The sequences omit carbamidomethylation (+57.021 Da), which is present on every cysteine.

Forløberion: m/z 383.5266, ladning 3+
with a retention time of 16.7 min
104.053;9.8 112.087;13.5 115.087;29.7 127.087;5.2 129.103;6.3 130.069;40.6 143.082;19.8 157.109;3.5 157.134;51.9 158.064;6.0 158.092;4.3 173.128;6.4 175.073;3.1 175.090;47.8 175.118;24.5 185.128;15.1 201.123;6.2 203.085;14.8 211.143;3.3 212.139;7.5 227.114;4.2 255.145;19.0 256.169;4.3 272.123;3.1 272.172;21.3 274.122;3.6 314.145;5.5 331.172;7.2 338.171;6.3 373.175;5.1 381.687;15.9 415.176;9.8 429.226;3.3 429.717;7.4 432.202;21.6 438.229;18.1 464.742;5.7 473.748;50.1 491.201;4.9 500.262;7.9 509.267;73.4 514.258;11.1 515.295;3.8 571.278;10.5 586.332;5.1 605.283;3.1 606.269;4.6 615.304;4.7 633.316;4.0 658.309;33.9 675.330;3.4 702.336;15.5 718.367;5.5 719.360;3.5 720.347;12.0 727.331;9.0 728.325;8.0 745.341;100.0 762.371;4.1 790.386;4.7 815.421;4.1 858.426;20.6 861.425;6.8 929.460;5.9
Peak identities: 175.12: y(1) +R; 272.17: y(2) +P; 432.20: y(3) +C; 675.33: y(5) +SR; 338.17: y(5)^2; 762.37: y(6) +S; 381.69: y(6)^2; 438.23: y(7)^2 +L; 473.75: y(8)^2 +A; 509.27: y(9)^2 +A; 203.09: b(2) +MA; 274.12: b(3) +A; 157.11: y(1)-H2O; 158.09: y(1)-NH3; 255.15: y(2)-NH3; 415.18: y(3)-NH3; 571.28: y(4)-NH3; 658.31: y(5)-NH3; 745.34: y(6)-NH3; 373.18: y(6)-NH3^2; 858.43: y(7)-NH3; 429.23: y(7)-H2O^2; 429.72: y(7)-NH3^2; 929.46: y(8)-NH3; 464.74: y(8)-H2O^2; 500.26: y(9)-H2O^2; 175.09: a(2); 115.09: internal AA-CO; 143.08: internal AA; 157.13: internal AL-CO; 173.13: internal LS-CO; 175.07: internal SS; 185.13: internal AL; 201.12: internal LS; 331.17: internal SSR; 491.20: internal SSRC; 104.05: immonium M; 112.09: immonium R-NH3
Hits: {"MAALSSRCPR": 0.99}
Calculated monoisotopic mass: 1147.5590 Da | Precursor mass error: -0.9 ppm | Matched intensity: 79% | Stretches of unproven order: S6-R7

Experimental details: Recorded for this sample: run type: standard. Fragment ions were generated by HCD. The sample consists of synthetic peptides.